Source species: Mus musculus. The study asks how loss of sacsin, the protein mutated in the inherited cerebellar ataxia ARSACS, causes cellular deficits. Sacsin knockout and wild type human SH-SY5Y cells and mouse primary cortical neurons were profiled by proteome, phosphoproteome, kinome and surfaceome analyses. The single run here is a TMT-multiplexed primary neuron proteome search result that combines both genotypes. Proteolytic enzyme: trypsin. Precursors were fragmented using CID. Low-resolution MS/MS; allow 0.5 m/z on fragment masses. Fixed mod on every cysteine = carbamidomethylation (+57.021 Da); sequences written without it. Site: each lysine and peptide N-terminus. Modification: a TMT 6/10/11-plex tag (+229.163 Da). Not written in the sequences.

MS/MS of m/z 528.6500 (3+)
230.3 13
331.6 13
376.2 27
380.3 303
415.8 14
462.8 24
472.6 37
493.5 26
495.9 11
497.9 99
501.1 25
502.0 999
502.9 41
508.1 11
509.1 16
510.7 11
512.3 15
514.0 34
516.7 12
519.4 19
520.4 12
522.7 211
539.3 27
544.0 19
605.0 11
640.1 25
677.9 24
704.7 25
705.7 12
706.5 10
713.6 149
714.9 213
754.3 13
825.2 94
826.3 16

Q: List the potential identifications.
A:
#1 KGDANTYK - secure

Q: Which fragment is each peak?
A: 376.2 [y1 +K] | 539.3 [y2 +Y] | 640.1 [y3 +T] | 825.2 [y5 +AN] | 380.3 [b3^2 +KGD] | 472.6 [b5^2 +AN] | 522.7 [p-H2O^3] | 826.3 [y5 iso1]

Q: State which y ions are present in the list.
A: y1, y2, y3 and y5.

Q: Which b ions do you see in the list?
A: b3 and b5.

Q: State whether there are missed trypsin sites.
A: 1; cleavage was missed after K1.